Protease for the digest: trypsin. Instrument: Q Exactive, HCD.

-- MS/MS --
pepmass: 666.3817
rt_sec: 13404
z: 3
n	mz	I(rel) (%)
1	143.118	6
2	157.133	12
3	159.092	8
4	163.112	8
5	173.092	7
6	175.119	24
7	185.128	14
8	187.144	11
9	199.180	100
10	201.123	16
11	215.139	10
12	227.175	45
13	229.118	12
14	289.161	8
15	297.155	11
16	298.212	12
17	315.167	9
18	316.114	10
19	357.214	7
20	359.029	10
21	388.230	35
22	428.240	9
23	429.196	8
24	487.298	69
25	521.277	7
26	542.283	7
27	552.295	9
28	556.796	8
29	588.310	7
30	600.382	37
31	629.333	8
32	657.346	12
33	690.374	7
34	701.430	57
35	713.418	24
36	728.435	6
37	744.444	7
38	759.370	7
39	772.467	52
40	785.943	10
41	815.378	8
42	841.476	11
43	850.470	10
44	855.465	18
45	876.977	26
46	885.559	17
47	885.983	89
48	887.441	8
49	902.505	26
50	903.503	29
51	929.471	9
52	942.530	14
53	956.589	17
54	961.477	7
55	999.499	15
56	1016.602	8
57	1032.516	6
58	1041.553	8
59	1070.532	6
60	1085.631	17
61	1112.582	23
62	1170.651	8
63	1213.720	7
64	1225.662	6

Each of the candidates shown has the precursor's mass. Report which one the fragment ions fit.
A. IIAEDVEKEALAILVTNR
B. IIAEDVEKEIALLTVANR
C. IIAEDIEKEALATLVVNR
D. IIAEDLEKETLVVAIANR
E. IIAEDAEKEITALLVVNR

C

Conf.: 0.99
Interpreted peaks:
157.133  int IA-CO
173.092  int AT
175.119  y1
185.128  int IA
187.144  int TL-CO
199.180  a2
201.123  int DI-CO
215.139  int TL
227.175  b2
229.118  int DI
289.161  y2
298.212  b3
316.114  int AED
357.214  int ALAT
388.230  y3
429.196  int IAED
487.298  y4
521.277  b9++
542.283  b5
556.796  b10++
600.382  y5
690.374  b13-H2O++
701.430  y6
728.435  y13++
772.467  y7
785.943  y14++
850.470  y15++
876.977  y16-H2O++
885.559  y8
885.983  y16++
903.503  b17-NH3++
942.530  y17++
956.589  y9
1041.553  b9
1085.631  y10
1112.582  b10
1213.720  y11
1225.662  b11